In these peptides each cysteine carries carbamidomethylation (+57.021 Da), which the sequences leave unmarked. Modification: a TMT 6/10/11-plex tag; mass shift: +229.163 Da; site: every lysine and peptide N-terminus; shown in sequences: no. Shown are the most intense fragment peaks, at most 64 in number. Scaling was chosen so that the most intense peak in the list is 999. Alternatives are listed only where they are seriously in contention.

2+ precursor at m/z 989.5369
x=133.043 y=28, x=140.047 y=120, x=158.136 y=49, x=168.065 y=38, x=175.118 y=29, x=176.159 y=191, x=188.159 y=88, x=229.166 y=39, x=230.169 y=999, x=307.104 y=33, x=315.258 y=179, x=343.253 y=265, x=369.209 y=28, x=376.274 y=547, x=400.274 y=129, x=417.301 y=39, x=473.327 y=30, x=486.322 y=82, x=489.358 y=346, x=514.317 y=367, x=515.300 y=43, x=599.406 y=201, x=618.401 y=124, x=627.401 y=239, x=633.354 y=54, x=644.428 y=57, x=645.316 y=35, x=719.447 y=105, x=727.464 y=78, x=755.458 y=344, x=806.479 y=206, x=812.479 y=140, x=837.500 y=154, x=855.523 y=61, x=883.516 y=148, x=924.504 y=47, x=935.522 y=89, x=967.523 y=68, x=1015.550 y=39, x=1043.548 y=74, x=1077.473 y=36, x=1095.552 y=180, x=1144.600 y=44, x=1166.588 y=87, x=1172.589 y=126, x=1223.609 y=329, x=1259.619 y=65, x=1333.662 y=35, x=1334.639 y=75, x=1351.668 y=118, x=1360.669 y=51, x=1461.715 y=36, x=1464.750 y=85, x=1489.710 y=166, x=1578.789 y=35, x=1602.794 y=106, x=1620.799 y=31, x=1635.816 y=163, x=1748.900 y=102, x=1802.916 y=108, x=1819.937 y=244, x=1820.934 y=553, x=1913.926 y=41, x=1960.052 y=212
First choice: LGNLQGACESTELK
Confidence: 0.99
PTMs: only the fixed ones
Precursor mass error: -0.7 ppm
Order taken from the database: none
Peak identities:
x=133.043 y=28 [imm. C(cam)], x=140.047 y=120 [?], x=158.136 y=49 [?], x=168.065 y=38 [?], x=175.118 y=29 [?], x=176.159 y=191 [?], x=188.159 y=88 [?], x=229.166 y=39 [?], x=230.169 y=999 [cleaved tag], x=307.104 y=33 [?], x=315.258 y=179 [a(1)], x=343.253 y=265 [b(1)], x=369.209 y=28 [?], x=376.274 y=547 [y(1)], x=400.274 y=129 [b(2)], x=417.301 y=39 [?], x=473.327 y=30 [?], x=486.322 y=82 [a(3)], x=489.358 y=346 [y(2)], x=514.317 y=367 [b(3)], x=515.300 y=43 [?], x=599.406 y=201 [a(4)], x=618.401 y=124 [y(3)], x=627.401 y=239 [b(4)], x=633.354 y=54 [?], x=644.428 y=57 [?], x=645.316 y=35 [?], x=719.447 y=105 [y(4)], x=727.464 y=78 [a(5)], x=755.458 y=344 [b(5)], x=806.479 y=206 [y(5)], x=812.479 y=140 [b(6)], x=837.500 y=154 [?], x=855.523 y=61 [a(7)], x=883.516 y=148 [b(7)], x=924.504 y=47 [?], x=935.522 y=89 [y(6)], x=967.523 y=68 [?], x=1015.550 y=39 [a(8)], x=1043.548 y=74 [b(8)], x=1077.473 y=36 [?], x=1095.552 y=180 [y(7)], x=1144.600 y=44 [a(9)], x=1166.588 y=87 [y(8)], x=1172.589 y=126 [b(9)], x=1223.609 y=329 [y(9)], x=1259.619 y=65 [b(10)], x=1333.662 y=35 [y(10)-H2O], x=1334.639 y=75 [y(10)-NH3], x=1351.668 y=118 [y(10)], x=1360.669 y=51 [b(11)], x=1461.715 y=36 [a(12)], x=1464.750 y=85 [y(11)], x=1489.710 y=166 [b(12)], x=1578.789 y=35 [y(12)], x=1602.794 y=106 [b(13)], x=1620.799 y=31 [?], x=1635.816 y=163 [y(13)], x=1748.900 y=102 [?], x=1802.916 y=108 [?], x=1819.937 y=244 [?], x=1820.934 y=553 [?], x=1913.926 y=41 [?], x=1960.052 y=212 [?]

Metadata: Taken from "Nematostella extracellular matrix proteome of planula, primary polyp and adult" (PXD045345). Source organism: Nematostella vectensis. The sample: material: decellularized mesoglea (extracellular matrix). Peptides were produced with trypsin as the protease. The measurements were made on Q Exactive.